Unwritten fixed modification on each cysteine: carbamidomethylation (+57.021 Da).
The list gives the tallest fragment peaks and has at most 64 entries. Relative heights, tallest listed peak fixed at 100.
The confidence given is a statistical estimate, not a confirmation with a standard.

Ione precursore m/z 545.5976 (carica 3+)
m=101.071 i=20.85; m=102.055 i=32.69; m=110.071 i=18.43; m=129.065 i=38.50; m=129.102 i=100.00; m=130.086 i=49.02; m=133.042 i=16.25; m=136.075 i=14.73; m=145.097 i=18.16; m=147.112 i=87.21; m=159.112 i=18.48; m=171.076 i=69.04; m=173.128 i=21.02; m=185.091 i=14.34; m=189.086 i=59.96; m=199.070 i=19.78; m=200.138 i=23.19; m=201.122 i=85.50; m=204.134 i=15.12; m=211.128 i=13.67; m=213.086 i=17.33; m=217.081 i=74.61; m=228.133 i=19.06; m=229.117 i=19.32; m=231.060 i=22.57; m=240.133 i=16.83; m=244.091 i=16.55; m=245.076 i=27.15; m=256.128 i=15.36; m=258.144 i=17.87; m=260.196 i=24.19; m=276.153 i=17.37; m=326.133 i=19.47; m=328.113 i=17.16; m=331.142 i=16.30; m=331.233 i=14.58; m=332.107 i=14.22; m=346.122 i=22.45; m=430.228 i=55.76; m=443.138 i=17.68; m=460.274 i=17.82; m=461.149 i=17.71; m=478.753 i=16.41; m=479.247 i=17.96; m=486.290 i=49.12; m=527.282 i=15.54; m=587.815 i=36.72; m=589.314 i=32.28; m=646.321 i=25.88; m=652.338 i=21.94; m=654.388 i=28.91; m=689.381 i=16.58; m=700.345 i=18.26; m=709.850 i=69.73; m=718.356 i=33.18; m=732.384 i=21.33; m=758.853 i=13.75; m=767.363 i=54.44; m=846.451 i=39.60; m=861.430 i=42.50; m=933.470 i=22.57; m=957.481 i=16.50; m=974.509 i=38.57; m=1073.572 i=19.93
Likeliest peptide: TDDETVQKEEEAIK
ID confidence: 99%
Alternatives: none close
Molecular formula: C67H111N17O30; Precursor error: +1.6 ppm; Bonds covered: 13 of 13; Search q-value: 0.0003; Precursor neutral mass: 1633.771 Da; Stretches of unproven order: none
Fragment annotation: 101.07 [Imm-Q] | 102.06 [Imm-E] | 129.10 [y1-H2O] | 130.09 [y1-NH3] | 147.11 [y1] | 173.13 [TV-CO internal] | 189.09 [a2] | 199.07 [b2-H2O] | 200.14 [VQ-CO internal] | 201.12 [TV internal] | 217.08 [b2] | 228.13 [VQ internal] | 231.06 [DD internal] | 240.13 [KE-H2O internal] | 245.08 [DE internal] | 258.14 [KE internal] | 260.20 [y2] | 328.11 [DET-H2O internal] | 331.23 [y3] | 332.11 [b3] | 346.12 [DET internal] | 443.14 [b4-H2O] | 460.27 [y4] | 461.15 [b4] | 478.75 [y8-H2O(2+)] | 479.25 [y8-NH3(2+)] | 587.82 [y10(2+)] | 589.31 [y5] | 652.34 [y11(2+)] | 700.35 [y6-H2O] | 709.85 [y12(2+)] | 718.36 [y6] | 758.85 [y13-NH3(2+)] | 767.36 [y13(2+)] | 846.45 [y7] | 957.48 [y8-NH3] | 974.51 [y8] | 1073.57 [y9]

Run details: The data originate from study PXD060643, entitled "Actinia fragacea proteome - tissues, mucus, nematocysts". Sample source (organism): Actinia fragacea. The digestion used trypsin. The spectra were recorded on Q Exactive HF.